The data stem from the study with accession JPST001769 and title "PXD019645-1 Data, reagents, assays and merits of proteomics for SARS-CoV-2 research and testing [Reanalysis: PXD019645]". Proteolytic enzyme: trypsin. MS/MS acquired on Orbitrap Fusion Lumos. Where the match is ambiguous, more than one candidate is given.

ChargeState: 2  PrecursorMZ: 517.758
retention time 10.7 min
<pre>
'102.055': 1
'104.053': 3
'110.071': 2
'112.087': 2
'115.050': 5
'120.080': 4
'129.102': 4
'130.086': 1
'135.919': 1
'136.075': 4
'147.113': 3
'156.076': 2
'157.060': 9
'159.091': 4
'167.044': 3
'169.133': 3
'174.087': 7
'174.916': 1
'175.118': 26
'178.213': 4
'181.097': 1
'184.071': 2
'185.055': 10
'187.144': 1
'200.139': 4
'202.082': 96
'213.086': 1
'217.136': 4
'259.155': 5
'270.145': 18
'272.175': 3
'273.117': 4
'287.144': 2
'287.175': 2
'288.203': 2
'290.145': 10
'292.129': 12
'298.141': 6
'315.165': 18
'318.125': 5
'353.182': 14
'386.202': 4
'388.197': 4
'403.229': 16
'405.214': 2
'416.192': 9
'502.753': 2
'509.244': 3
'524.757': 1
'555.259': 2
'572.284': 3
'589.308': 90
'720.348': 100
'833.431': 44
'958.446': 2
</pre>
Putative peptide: SNIMWLDR
Probability correct: 0.99
PTMs: none | Calculated monoisotopic mass: 1033.5015 Da | Intensity explained: 76% | Neutral mass: 1033.501 Da
Peak annotations: y5+ 720.348; b2+ 202.082; y4+ 589.308; y6+ 833.431; y1+ 175.118; b3+ 315.165; y3+ 403.229; b2-NH3+ 185.055; y2+ 290.145; a2+ 174.087; b3-NH3+ 298.141; int(MW) 318.125; imm W 159.091; y2-NH3+ 273.117; y3-NH3+ 386.202; y4-NH3+ 572.284; imm M 104.053; parent-NH3++ 509.244; b2-H2O+ 184.071; imm R-NH3 112.087